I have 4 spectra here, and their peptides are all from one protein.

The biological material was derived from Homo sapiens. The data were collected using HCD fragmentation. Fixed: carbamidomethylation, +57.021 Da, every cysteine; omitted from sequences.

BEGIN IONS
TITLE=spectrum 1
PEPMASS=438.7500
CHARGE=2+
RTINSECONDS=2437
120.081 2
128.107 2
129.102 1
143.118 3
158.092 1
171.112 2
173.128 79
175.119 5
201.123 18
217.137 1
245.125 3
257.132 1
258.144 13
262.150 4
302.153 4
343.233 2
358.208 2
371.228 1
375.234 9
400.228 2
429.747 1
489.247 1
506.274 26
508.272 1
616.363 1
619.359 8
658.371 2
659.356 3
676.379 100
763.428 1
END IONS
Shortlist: {"SLGLMLSR": "very high"}
Assignments: 175.119 = y1+ | 262.150 = y2+ | 375.234 = y3+ | 506.274 = y4+ | 619.359 = y5+ | 676.379 = y6+ | 201.123 = b2+ | 258.144 = b3+ | 371.228 = b4+ | 158.092 = y1-NH3+ | 245.125 = y2-NH3+ | 358.208 = y3-NH3+ | 489.247 = y4-NH3+ | 658.371 = y6-H2O+ | 659.356 = y6-NH3+ | 173.128 = a2+ | 343.233 = a4+ | 429.747 = p-H2O++ | 143.118 = int. LG-CO | 171.112 = int. LG | 302.153 = int. GLM

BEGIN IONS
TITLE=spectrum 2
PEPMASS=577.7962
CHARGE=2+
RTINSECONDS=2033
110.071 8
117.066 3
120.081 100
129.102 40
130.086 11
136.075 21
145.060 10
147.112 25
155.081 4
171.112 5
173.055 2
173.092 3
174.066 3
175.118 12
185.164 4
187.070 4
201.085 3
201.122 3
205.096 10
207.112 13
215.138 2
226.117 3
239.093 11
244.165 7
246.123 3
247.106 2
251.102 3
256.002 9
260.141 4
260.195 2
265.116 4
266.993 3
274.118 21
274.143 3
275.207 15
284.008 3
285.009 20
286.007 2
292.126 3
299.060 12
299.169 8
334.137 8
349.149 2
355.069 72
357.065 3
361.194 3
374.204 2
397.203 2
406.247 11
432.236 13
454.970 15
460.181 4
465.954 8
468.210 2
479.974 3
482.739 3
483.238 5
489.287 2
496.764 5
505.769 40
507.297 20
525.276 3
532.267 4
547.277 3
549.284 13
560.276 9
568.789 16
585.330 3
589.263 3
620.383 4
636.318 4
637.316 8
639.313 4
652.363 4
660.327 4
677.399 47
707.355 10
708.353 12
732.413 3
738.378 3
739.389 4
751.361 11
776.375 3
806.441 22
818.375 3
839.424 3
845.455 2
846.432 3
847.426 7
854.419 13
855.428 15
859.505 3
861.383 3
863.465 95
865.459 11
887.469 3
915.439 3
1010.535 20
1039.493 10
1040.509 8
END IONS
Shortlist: {"GSFGEGLTMKK": "very high"}
Assignments: 147.112 = y1+ | 275.207 = y2+ | 406.247 = y3+ | 507.297 = y4+ | 620.383 = y5+ | 677.399 = y6+ | 806.441 = y7+ | 863.465 = y8+ | 432.236 = y8++ | 1010.535 = y9+ | 505.769 = y9++ | 549.284 = y10++ | 145.060 = b2+ | 292.126 = b3+ | 349.149 = b4+ | 129.102 = y1-H2O+ | 130.086 = y1-NH3+ | 489.287 = y4-H2O+ | 845.455 = y8-H2O+ | 846.432 = y8-NH3+ | 496.764 = y9-H2O++ | 274.118 = b3-H2O+ | 460.181 = b5-H2O+ | 117.066 = a2+ | 568.789 = p-H2O++ | 171.112 = int. GL | 187.070 = int. GE | 205.096 = int. FG | 215.138 = int. LT | 260.141 = int. MK | 334.137 = int. FGE | 120.081 = Imm-F

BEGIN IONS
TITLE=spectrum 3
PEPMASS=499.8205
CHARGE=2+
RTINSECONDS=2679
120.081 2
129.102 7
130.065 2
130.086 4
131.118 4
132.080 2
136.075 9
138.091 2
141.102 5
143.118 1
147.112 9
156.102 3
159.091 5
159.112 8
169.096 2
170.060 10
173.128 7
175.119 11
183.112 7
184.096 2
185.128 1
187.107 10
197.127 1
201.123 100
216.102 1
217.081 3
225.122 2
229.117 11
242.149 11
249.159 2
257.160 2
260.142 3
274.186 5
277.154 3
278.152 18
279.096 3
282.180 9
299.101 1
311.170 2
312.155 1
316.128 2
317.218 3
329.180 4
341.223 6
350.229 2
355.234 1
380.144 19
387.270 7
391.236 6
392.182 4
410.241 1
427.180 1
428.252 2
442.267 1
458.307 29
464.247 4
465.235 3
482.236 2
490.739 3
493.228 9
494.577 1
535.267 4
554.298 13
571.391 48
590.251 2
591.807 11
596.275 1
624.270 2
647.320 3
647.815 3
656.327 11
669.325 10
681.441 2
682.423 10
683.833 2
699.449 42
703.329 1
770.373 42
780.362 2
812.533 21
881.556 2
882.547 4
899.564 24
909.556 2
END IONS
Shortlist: {"VSLQLALVR": "very high"}
Assignments: 175.119 = y1+ | 274.186 = y2+ | 387.270 = y3+ | 458.307 = y4+ | 571.391 = y5+ | 699.449 = y6+ | 350.229 = y6++ | 812.533 = y7+ | 899.564 = y8+ | 187.107 = b2+ | 428.252 = b4+ | 257.160 = y2-NH3+ | 682.423 = y6-NH3+ | 881.556 = y8-H2O+ | 882.547 = y8-NH3+ | 169.096 = b2-H2O+ | 282.180 = b3-H2O+ | 410.241 = b4-H2O+ | 159.112 = a2+ | 311.170 = int. SLQ-H2O | 329.180 = int. SLQ | 355.234 = int. LQL | 442.267 = int. SLQL

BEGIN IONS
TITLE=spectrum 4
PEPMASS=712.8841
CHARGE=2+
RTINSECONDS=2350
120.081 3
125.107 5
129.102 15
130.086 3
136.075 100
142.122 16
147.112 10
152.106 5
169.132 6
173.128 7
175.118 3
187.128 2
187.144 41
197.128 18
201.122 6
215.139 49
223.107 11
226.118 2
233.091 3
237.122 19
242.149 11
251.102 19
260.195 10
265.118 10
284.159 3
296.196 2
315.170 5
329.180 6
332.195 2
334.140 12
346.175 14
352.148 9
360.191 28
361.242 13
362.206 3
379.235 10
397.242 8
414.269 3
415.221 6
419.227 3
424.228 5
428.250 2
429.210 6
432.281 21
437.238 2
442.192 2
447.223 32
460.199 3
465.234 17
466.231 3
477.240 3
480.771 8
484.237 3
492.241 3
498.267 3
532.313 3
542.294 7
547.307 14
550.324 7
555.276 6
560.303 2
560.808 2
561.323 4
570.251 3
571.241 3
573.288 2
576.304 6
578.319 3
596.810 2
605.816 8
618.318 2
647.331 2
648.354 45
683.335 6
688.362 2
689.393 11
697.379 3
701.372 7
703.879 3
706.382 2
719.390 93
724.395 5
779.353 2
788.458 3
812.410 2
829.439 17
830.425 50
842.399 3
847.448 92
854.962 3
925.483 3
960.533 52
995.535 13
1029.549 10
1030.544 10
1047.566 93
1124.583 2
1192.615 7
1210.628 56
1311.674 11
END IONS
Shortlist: {"LTYSLQATDATLK": "very high"}
Assignments: 147.112 = y1+ | 260.195 = y2+ | 361.242 = y3+ | 432.281 = y4+ | 547.307 = y5+ | 648.354 = y6+ | 719.390 = y7+ | 847.448 = y8+ | 424.228 = y8++ | 960.533 = y9+ | 480.771 = y9++ | 1047.566 = y10+ | 1210.628 = y11+ | 605.816 = y11++ | 1311.674 = y12+ | 215.139 = b2+ | 465.234 = b4+ | 578.319 = b5+ | 129.102 = y1-H2O+ | 130.086 = y1-NH3+ | 414.269 = y4-H2O+ | 829.439 = y8-H2O+ | 830.425 = y8-NH3+ | 415.221 = y8-H2O++ | 1029.549 = y10-H2O+ | 1030.544 = y10-NH3+ | 1192.615 = y11-H2O+ | 596.810 = y11-H2O++ | 647.331 = y12-H2O++ | 197.128 = b2-H2O+ | 360.191 = b3-H2O+ | 447.223 = b4-H2O+ | 560.303 = b5-H2O+ | 688.362 = b6-H2O+ | 187.144 = a2+ | 437.238 = a4+ | 550.324 = a5+ | 703.879 = p-H2O++ | 173.128 = int. SL-CO | 201.122 = int. SL | 223.107 = int. YS-CO | 233.091 = int. YS-H2O | 237.122 = int. TY-CO | 242.149 = int. LQ | 251.102 = int. YS | 265.118 = int. TY | 329.180 = int. SLQ | 334.140 = int. TYS-H2O | 352.148 = int. TYS | 492.241 = int. YSLQ | 136.075 = Imm-Y

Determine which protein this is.
Tetratricopeptide repeat protein 7A (TTC7A, Q9ULT0).

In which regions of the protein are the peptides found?
LTYSLQATDATLK (495-507), VSLQLALVR (538-546), GSFGEGLTMKK (646-656), SLGLMLSR (784-791).

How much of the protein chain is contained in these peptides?
covered=41; length=858 residues; coverage=5%